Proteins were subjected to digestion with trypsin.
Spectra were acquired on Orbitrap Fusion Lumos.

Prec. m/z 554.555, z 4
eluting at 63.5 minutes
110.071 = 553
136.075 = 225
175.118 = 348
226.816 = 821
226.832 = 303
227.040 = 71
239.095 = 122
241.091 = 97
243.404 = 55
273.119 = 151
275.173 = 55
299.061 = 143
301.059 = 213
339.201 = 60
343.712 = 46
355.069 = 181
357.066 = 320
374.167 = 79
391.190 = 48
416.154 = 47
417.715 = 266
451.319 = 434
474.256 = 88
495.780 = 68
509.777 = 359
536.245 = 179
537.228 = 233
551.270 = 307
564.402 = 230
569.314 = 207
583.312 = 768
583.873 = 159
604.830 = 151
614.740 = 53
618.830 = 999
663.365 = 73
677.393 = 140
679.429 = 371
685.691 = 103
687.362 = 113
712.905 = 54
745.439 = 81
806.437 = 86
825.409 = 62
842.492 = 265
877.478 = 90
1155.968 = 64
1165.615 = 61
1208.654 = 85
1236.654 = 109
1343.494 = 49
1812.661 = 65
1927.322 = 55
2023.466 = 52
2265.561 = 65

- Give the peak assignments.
  451.319: y1 +K[+304.2071] | 564.402: y2 +L | 679.429: y3 +N[+0.9840] | 842.492: y4 +Y | 417.715: b4²⁺ | 474.256: b5²⁺ +L | 509.777: b6²⁺ +A | 1165.615: b7 +F | 583.312: b7²⁺ | 1236.654: b8 +A | 618.830: b8²⁺ | 687.362: b9²⁺ +H | 551.270: b11³⁺ +YN[+0.9840] | 1208.654: a8 | 416.154: HYN[+0.9840] internal | 110.071: imm H | 136.075: imm Y

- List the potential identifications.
  [+304.2071]-REEDLAFAHYN[+0.9840]LK[+304.2071]
Estimated probability: 99%
Also possible: n/a

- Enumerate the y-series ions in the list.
  y1, y2, y3 and y4.

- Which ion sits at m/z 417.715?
  What appears at m/z 417.715 is b4²⁺, namely the first 4 residues (REED), charge 2+.

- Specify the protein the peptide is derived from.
  Acyl-coenzyme A dehydrogenase (Bd2174, Q6ML47), residues 644 to 656.

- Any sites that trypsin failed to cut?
  1 skipped, after R1.